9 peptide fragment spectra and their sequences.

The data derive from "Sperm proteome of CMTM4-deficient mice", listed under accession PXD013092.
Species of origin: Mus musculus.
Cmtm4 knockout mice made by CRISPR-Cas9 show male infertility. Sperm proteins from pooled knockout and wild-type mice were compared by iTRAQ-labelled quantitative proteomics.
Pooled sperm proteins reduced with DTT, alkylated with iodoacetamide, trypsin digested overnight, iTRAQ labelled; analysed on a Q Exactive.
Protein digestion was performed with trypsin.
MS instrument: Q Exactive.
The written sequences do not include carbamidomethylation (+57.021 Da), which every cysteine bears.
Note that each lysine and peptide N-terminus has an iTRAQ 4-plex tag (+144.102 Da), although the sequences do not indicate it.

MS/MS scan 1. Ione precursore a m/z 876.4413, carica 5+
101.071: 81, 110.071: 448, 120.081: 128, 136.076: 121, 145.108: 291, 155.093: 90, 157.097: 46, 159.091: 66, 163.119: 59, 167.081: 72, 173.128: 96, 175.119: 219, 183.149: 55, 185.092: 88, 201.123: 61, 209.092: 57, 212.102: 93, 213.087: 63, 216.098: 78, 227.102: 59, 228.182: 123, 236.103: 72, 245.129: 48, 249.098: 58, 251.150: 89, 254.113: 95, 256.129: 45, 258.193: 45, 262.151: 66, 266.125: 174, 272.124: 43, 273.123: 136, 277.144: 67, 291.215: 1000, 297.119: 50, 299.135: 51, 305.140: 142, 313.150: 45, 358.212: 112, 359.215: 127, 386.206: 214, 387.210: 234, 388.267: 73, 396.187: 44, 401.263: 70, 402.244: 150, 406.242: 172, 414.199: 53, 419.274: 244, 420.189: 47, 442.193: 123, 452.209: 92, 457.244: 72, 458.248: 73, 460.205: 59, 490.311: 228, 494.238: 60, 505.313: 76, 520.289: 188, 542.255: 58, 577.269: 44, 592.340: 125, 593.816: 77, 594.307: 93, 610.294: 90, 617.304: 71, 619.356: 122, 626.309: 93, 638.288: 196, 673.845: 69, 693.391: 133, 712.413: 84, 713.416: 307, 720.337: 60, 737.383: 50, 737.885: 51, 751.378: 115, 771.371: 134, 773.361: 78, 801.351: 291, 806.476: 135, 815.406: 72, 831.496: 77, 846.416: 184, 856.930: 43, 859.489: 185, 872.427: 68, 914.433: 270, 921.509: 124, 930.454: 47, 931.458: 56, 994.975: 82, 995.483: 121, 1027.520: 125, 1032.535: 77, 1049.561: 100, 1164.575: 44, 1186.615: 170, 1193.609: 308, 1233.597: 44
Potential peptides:
#1 CFWYLLHSIHQTEEPSSLQTGSSVFIHQDLTSVDK 0.99
Theoretical neutral mass: 4377.1620 Da
Share of listed intensity explained: 54%
Identified fragments:
291.22 → y1
406.24 → y2
505.31 → y3
592.34 → y4
693.39 → y5
806.48 → y6
921.51 → y7
1049.56 → y8
1186.62 → y9
593.82 → y9++
305.14 → b1
452.21 → b2
638.29 → b3
801.35 → b4
914.43 → b5
1027.52 → b6
1164.58 → b7
626.31 → b8++
751.38 → b10++
815.41 → b11++
930.45 → b13++
994.98 → b14++
1032.54 → y8-NH3
1233.60 → b8-H2O
617.30 → b8-H2O++
673.85 → b9-H2O++
856.93 → b12-H2O++
277.14 → a1
610.29 → a3
773.36 → a4
157.10 → internal PS-CO
167.08 → internal PS-H2O
173.13 → internal SI-CO
185.09 → internal PS
201.12 → internal SI
209.09 → internal EP-H2O
227.10 → internal EP
251.15 → internal LH
254.11 → internal PSS-H2O
266.13 → internal HQ
272.12 → internal PSS
494.24 → internal IHQD
101.07 → imm(Q)
110.07 → imm(H)
120.08 → imm(F)
136.08 → imm(Y)
159.09 → imm(W)
145.11 → tag ion
995.48 → b14++ isotope

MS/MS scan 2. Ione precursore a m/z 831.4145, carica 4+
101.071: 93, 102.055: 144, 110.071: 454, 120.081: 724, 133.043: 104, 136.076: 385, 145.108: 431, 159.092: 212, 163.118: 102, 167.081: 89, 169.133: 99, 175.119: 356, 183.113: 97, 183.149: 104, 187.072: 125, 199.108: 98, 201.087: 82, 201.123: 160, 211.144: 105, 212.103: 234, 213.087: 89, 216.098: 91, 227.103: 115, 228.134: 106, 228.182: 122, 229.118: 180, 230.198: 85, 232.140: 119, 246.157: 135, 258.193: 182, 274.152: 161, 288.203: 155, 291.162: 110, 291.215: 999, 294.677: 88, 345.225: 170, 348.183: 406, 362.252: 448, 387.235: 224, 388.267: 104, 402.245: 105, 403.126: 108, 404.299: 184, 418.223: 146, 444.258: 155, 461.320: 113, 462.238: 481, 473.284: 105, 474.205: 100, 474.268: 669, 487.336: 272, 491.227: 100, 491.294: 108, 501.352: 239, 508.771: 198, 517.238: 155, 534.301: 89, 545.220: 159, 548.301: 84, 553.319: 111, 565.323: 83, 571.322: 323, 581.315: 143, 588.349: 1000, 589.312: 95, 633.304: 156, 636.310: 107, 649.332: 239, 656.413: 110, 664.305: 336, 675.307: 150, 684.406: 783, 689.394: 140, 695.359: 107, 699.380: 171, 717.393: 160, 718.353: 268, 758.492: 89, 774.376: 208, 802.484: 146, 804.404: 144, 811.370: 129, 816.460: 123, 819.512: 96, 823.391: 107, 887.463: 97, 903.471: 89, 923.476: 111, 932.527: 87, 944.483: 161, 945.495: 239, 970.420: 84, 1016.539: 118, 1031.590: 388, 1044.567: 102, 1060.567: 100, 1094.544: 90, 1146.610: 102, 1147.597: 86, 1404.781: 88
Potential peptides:
#1 SLEPLPSSGTDFGALGEEAEFVEVEPEAK 0.90
Theoretical neutral mass: 3321.6384 Da
Share of listed intensity explained: 37%
Identified fragments:
291.22 → y1
362.25 → y2
491.29 → y3
588.35 → y4
294.68 → y4++
717.39 → y5
816.46 → y6
945.50 → y7
1044.57 → y8
232.14 → b1
345.23 → b2
474.27 → b3
571.32 → b4
684.41 → b5
473.28 → y3-H2O
699.38 → y5-H2O
656.41 → a5
545.22 → internal PSSGTD
102.06 → imm(E)
120.08 → imm(F)
145.11 → tag ion

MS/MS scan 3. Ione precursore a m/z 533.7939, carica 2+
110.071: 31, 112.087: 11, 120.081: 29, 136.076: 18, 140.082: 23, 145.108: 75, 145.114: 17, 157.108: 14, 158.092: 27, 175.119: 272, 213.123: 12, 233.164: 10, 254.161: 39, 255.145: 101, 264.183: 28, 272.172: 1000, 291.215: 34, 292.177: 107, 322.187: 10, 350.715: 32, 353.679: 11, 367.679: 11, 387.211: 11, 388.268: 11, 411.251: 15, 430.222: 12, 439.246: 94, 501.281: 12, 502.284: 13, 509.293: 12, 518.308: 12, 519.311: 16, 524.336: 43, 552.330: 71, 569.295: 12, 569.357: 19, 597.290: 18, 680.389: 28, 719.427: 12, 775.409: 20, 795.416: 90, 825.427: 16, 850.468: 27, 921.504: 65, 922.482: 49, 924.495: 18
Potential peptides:
#1 FFLQDPR 0.99
Theoretical neutral mass: 1065.5729 Da
Share of listed intensity explained: 79%
Identified fragments:
175.12 → y1
272.17 → y2
775.41 → y6
292.18 → b1
439.25 → b2
552.33 → b3
680.39 → b4
795.42 → b5
157.11 → y1-H2O
158.09 → y1-NH3
254.16 → y2-H2O
255.15 → y2-NH3
264.18 → a1
411.25 → a2
524.34 → a3
112.09 → imm(R-NH3)
120.08 → imm(F)
145.11 → tag ion

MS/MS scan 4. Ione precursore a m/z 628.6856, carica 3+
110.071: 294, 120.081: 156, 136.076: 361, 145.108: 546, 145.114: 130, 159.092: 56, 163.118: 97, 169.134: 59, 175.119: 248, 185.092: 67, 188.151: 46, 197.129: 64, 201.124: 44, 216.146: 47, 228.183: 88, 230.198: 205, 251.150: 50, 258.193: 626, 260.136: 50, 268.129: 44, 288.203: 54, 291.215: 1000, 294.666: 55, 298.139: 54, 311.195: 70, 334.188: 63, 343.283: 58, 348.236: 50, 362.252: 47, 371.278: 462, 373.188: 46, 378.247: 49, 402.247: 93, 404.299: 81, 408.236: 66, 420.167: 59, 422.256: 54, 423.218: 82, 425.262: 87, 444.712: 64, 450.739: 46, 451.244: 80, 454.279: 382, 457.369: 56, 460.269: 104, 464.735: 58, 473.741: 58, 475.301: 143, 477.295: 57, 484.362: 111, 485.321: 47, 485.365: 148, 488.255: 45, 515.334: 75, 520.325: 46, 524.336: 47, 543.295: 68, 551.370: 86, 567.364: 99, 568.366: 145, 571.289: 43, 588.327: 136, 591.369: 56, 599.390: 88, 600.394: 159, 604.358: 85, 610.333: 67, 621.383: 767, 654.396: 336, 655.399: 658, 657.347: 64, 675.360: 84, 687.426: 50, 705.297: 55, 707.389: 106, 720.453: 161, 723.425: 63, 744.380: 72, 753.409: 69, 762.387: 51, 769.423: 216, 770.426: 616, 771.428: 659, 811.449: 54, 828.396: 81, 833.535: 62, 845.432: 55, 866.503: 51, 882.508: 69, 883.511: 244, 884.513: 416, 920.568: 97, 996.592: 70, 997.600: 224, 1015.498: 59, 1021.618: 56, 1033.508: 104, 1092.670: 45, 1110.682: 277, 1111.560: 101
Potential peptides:
#1 APFQSSTTSLVPVHLR 0.99
Theoretical neutral mass: 1883.0387 Da
Share of listed intensity explained: 25%
Identified fragments:
175.12 → y1
288.20 → y2
425.26 → y3
524.34 → y4
621.38 → y5
311.20 → y5++
720.45 → y6
833.54 → y7
920.57 → y8
1021.62 → y9
216.15 → b1
460.27 → b3
588.33 → b4
675.36 → b5
762.39 → b6
408.24 → y3-NH3
604.36 → y5-NH3
657.35 → b5-H2O
744.38 → b6-H2O
845.43 → b7-H2O
1033.51 → b9-H2O
188.15 → a1
334.19 → internal PVH
373.19 → internal PFQ
110.07 → imm(H)
120.08 → imm(F)
145.11 → tag ion

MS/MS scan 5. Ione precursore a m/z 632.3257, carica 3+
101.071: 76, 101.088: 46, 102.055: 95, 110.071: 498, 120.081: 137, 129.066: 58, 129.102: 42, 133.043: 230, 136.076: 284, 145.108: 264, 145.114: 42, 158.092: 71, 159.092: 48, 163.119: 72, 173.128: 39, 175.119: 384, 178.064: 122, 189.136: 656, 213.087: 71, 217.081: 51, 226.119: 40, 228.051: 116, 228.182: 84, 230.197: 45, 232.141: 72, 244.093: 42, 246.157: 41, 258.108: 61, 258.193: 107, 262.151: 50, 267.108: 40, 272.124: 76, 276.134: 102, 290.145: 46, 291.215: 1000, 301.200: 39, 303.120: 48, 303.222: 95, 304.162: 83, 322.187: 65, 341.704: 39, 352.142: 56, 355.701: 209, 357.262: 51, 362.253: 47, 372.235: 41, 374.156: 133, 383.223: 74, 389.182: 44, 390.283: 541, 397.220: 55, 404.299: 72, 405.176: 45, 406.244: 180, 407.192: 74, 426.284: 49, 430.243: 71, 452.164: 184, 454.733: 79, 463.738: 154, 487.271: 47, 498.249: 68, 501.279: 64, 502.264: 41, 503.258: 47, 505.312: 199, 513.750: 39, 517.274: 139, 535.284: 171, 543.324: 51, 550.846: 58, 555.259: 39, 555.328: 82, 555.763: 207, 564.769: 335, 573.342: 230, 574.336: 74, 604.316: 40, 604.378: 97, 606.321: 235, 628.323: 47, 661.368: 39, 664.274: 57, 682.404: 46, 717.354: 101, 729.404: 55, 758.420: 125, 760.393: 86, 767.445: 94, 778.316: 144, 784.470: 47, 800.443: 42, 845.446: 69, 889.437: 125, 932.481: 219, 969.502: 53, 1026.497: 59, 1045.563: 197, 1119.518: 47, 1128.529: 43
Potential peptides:
#1 LVSEHTDSDYVDVK 0.99
Theoretical neutral mass: 1893.9564 Da
Share of listed intensity explained: 41%
Identified fragments:
291.22 → y1
390.28 → y2
505.31 → y3
604.38 → y4
767.45 → y5
969.50 → y7
258.19 → b1
357.26 → b2
573.34 → b4
355.70 → b5++
463.74 → b7++
1128.53 → b9
564.77 → b9++
426.28 → b3-H2O
555.33 → b4-H2O
397.22 → b6-H2O++
454.73 → b7-H2O++
498.25 → b8-H2O++
555.76 → b9-H2O++
230.20 → a1
102.06 → imm(E)
110.07 → imm(H)
136.08 → imm(Y)
145.11 → tag ion

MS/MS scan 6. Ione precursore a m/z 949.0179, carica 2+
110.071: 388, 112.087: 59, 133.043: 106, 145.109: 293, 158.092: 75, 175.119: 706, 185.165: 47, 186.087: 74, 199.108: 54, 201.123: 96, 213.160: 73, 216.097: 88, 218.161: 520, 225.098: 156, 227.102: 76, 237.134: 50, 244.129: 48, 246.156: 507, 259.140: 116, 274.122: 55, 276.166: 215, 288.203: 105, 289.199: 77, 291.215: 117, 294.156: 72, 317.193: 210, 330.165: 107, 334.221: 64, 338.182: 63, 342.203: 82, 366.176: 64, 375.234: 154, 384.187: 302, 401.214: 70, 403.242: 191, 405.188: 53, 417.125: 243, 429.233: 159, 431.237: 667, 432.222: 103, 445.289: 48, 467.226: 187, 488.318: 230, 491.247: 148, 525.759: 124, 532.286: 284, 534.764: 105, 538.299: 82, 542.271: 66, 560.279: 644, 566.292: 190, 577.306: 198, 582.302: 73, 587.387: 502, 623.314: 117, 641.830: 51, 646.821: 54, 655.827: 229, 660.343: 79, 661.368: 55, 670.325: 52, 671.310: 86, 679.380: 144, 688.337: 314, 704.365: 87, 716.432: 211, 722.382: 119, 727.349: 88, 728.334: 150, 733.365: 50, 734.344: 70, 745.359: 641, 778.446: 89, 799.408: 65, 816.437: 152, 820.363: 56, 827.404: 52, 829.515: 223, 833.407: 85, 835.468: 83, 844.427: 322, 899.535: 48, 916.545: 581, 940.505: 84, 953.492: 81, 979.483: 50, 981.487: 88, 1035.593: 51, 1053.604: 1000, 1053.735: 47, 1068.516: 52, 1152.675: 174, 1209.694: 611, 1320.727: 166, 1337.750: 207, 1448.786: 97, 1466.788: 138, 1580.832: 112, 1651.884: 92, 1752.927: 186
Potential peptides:
#1 TANEQGVHSLEVLVTR 0.99
Theoretical neutral mass: 1896.0187 Da
Share of listed intensity explained: 80%
Identified fragments:
175.12 → y1
276.17 → y2
375.23 → y3
488.32 → y4
587.39 → y5
716.43 → y6
829.52 → y7
916.55 → y8
1053.60 → y9
1152.68 → y10
1209.69 → y11
1337.75 → y12
1466.79 → y13
1580.83 → y14
1651.88 → y15
246.16 → b1
317.19 → b2
431.24 → b3
560.28 → b4
688.34 → b5
745.36 → b6
844.43 → b7
981.49 → b8
491.25 → b8++
1068.52 → b9
534.76 → b9++
655.83 → b11++
158.09 → y1-NH3
259.14 → y2-NH3
1035.59 → y9-H2O
1320.73 → y12-NH3
1448.79 → y13-H2O
542.27 → b4-H2O
670.33 → b5-H2O
671.31 → b5-NH3
727.35 → b6-H2O
728.33 → b6-NH3
827.40 → b7-NH3
525.76 → b9-H2O++
582.30 → b10-H2O++
646.82 → b11-H2O++
218.16 → a1
289.20 → a2
403.24 → a3
532.29 → a4
660.34 → a5
816.44 → a7
953.49 → a8
940.51 → p-NH3++
185.17 → internal VL-CO
186.09 → internal AN
201.12 → internal SL
213.16 → internal VL
225.10 → internal HS
237.13 → internal VH
294.16 → internal GVH
330.17 → internal SLE
338.18 → internal HSL
342.20 → internal LEV
429.23 → internal SLEV
467.23 → internal HSLE
110.07 → imm(H)
112.09 → imm(R-NH3)
145.11 → tag ion

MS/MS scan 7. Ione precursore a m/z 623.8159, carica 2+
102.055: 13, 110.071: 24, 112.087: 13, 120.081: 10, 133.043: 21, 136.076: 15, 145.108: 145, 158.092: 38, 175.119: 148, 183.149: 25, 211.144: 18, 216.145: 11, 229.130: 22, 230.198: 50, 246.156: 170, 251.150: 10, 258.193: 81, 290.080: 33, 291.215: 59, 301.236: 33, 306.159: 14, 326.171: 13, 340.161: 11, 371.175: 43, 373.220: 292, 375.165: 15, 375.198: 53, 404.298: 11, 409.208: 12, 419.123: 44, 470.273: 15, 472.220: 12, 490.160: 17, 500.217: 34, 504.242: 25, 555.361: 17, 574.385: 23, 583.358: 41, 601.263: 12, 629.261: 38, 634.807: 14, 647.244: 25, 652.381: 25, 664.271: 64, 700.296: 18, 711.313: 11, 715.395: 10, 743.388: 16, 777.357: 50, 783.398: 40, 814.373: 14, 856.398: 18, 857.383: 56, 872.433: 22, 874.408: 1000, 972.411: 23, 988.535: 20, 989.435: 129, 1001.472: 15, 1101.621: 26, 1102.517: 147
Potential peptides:
#1 LDPLCEEAR 0.99
Theoretical neutral mass: 1245.6145 Da
Share of listed intensity explained: 83%
Identified fragments:
175.12 → y1
246.16 → y2
375.20 → y3
504.24 → y4
664.27 → y5
777.36 → y6
874.41 → y7
989.44 → y8
258.19 → b1
373.22 → b2
470.27 → b3
583.36 → b4
743.39 → b5
872.43 → b6
1001.47 → b7
158.09 → y1-NH3
229.13 → y2-NH3
647.24 → y5-NH3
856.40 → y7-H2O
857.38 → y7-NH3
972.41 → y8-NH3
230.20 → a1
555.36 → a4
715.40 → a5
183.15 → internal PL-CO
211.14 → internal PL
290.08 → internal CE
326.17 → internal DPL
371.18 → internal PLC
419.12 → internal CEE
490.16 → internal CEEA
500.22 → internal PLCE
629.26 → internal PLCEE
700.30 → internal PLCEEA
102.06 → imm(E)
112.09 → imm(R-NH3)
133.04 → imm(C(cam))
145.11 → tag ion

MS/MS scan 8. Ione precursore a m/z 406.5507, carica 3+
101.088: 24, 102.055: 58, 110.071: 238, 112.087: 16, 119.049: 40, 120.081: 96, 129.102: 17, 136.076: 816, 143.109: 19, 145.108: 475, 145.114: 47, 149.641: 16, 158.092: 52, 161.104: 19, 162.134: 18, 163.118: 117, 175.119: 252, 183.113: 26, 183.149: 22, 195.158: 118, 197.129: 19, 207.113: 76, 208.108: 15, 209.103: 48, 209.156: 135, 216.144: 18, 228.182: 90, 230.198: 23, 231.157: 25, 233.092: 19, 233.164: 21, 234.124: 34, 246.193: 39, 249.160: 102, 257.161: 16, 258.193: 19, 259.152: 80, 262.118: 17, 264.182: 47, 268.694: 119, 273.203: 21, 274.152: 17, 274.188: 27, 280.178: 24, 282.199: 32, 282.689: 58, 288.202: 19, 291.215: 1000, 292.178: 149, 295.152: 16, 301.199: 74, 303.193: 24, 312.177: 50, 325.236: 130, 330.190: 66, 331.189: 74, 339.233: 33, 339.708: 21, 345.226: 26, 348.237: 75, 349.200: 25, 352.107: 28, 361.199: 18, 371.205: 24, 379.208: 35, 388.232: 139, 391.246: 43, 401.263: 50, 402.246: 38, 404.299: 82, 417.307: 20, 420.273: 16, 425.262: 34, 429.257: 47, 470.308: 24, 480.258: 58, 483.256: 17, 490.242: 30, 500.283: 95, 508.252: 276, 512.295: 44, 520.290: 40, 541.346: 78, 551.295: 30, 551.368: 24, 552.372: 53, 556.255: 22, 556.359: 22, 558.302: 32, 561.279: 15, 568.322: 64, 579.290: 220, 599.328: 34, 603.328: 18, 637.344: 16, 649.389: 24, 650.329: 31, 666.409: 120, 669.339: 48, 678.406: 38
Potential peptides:
#1 FSEAAYNK 0.95
Theoretical neutral mass: 1216.6332 Da
Share of listed intensity explained: 48%
Identified fragments:
291.22 → y1
568.32 → y3
292.18 → b1
379.21 → b2
508.25 → b3
579.29 → b4
650.33 → b5
273.20 → y1-H2O
274.19 → y1-NH3
388.23 → y2-NH3
551.30 → y3-NH3
361.20 → b2-H2O
490.24 → b3-H2O
561.28 → b4-H2O
264.18 → a1
480.26 → a3
102.06 → imm(E)
120.08 → imm(F)
136.08 → imm(Y)
145.11 → tag ion

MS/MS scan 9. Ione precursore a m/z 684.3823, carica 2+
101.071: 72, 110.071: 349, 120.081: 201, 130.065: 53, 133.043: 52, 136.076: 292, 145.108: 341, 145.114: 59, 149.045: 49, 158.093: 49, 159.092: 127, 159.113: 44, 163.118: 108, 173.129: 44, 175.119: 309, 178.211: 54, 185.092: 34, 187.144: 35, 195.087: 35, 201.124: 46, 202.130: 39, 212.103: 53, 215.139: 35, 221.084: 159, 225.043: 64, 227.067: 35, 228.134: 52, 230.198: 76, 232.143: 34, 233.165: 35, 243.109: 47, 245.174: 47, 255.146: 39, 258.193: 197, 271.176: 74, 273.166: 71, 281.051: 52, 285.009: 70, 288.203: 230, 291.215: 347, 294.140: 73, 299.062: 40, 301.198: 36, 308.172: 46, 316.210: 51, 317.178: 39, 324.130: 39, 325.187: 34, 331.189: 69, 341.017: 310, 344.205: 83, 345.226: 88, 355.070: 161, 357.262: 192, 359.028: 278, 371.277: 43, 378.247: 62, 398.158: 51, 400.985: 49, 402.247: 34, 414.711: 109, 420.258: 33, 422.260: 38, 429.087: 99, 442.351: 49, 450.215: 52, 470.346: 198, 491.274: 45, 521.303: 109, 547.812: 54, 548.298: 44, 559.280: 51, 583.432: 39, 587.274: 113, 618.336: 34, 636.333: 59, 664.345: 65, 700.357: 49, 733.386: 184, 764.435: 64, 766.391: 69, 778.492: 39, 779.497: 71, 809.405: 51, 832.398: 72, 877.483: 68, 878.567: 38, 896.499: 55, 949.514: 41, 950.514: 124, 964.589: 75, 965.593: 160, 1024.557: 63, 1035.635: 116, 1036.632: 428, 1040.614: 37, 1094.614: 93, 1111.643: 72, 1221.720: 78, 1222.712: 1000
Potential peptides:
#1 GAAFGFNVIATR 0.90
Theoretical neutral mass: 1366.7479 Da
Share of listed intensity explained: 14%
Identified fragments:
175.12 → y1
877.48 → y8
1024.56 → y9
202.13 → b1
273.17 → b2
344.21 → b3
491.27 → b4
548.30 → b5
809.41 → b7
158.09 → y1-NH3
245.17 → a2
316.21 → a3
120.08 → imm(F)
145.11 → tag ion